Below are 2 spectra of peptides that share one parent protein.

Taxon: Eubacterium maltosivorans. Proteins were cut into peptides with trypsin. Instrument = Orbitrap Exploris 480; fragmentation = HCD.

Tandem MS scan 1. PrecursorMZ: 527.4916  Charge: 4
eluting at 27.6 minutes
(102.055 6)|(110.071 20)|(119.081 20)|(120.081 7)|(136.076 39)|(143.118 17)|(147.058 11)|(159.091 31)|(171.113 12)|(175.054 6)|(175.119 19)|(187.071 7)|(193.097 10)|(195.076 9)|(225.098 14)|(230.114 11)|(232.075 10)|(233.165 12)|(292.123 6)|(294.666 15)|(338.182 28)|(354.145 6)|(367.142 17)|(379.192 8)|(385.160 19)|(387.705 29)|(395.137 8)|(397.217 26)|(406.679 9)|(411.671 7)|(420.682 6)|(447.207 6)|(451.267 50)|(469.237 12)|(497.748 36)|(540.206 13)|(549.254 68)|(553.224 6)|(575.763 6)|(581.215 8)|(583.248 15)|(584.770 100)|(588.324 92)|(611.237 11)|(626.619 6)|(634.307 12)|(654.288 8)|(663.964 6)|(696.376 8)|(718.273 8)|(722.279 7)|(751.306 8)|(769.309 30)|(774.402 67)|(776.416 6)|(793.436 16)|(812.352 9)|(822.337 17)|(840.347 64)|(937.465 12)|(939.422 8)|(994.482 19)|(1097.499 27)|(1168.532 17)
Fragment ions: 102.055: imm(E), 110.071: imm(H), 136.076: imm(Y), 143.118: internal-AV-CO, 147.058: internal-AC-CO, 159.091: imm(W), 171.113: internal-AV, 175.054: internal-AC, 175.119: y1, 187.071: internal-AD, 225.098: internal-SH, 230.114: b2, 232.075: internal-ACG, 292.123: b5²⁺, 294.666: y4²⁺, 338.182: y2, 379.192: y5-NH3²⁺, 385.160: b7²⁺, 387.705: y5²⁺, 395.137: internal-ACGY, 411.671: b8-H2O²⁺, 420.682: b8²⁺, 451.267: y3, 469.237: y6²⁺, 497.748: y7²⁺, 549.254: y8²⁺, 583.248: b5, 584.770: y9²⁺, 588.324: y4, 626.619: y16³⁺, 634.307: y10²⁺, 654.288: b6, 751.306: b7-H2O, 769.309: b7, 774.402: y5, 812.352: a8, 822.337: b8-H2O, 840.347: b8, 937.465: y6, 939.422: b9, 994.482: y7, 1097.499: y8, 1168.532: y9
ID: TQSHEADAVACGYWHLYR
Conf.: 99%

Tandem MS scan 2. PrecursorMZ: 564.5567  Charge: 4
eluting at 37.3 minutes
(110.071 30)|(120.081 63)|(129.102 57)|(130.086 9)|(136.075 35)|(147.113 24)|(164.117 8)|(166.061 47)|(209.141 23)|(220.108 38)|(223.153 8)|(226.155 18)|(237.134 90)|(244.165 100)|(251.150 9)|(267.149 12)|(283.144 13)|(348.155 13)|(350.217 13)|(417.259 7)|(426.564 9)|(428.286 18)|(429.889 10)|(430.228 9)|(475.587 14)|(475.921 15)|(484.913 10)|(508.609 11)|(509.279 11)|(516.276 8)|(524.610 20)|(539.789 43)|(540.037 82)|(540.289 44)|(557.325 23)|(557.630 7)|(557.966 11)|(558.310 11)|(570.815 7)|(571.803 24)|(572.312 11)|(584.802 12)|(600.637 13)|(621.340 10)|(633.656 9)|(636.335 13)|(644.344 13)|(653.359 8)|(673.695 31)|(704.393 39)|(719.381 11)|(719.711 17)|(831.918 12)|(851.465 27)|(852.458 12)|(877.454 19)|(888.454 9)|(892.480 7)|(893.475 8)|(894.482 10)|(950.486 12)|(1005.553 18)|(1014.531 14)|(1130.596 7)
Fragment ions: 110.071: imm(H), 120.081: imm(F), 129.102: y1-H2O, 130.086: y1-NH3, 136.075: imm(Y), 147.113: y1, 209.141: a2, 223.153: internal-HL-CO, 226.155: y2-H2O, 237.134: b2, 244.165: y2, 251.150: internal-HL, 348.155: internal-FEA, 350.217: b3, 417.259: internal-LFR, 428.286: y4, 539.789: y17⁴⁺, 540.037: y17⁴⁺ iso1, 540.289: y17⁴⁺ iso2, 557.325: y5, 621.340: b10²⁺, 633.656: b15³⁺, 636.335: y10²⁺, 673.695: y16³⁺, 704.393: y6, 719.381: y17³⁺, 719.711: y17³⁺ iso1, 851.465: y7, 1014.531: y8
ID: VHLFRPFSEKYFFEALPK
Conf.: 99%

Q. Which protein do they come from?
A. Pyruvate:ferredoxin oxidoreductase (nifJ, A0A4P9C5U9).

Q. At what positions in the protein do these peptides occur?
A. VHLFRPFSEKYFFEALPK (302-319), TQSHEADAVACGYWHLYR (1089-1106).

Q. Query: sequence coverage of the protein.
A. 36 of the 1178 residues, or 3%.